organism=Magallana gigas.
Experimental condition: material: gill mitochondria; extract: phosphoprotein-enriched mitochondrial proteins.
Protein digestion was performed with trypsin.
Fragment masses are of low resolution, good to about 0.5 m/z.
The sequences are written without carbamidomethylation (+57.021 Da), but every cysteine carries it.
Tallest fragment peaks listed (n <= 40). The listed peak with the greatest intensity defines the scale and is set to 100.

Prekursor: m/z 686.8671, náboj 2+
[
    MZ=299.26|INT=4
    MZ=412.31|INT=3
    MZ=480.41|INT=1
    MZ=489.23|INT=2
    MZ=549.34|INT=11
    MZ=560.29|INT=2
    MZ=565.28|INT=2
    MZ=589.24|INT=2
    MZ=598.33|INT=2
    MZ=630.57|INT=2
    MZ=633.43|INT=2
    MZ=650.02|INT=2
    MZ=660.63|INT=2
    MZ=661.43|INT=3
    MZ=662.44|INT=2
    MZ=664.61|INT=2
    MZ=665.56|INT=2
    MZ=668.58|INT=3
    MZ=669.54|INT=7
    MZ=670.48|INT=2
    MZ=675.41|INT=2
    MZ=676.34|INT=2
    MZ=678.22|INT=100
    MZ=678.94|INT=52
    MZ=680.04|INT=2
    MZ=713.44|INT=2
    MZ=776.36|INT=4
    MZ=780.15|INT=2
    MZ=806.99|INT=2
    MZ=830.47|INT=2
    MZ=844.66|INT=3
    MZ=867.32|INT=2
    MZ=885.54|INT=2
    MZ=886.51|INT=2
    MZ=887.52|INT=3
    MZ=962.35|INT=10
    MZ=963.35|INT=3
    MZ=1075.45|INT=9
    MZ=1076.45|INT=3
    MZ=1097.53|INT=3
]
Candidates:
1. QGLDEAEKILEK	90%
PTMs: none
Molecular formula: C59H101N15O22
Calculated mass: 1371.7246 Da
Mass error: -3.6 ppm
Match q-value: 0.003
Source protein: Alpha-actinin, sarcomeric (CGI_10003110, K1RH58)
Position in protein: 484-495
Taxon: Magallana gigas
Neutral mass: 1371.720 Da
Ions assigned: 630.57 is y5+; 299.26 is b3+; 1097.53 is b10+; 549.34 is b10++; 678.22 is p-H2O++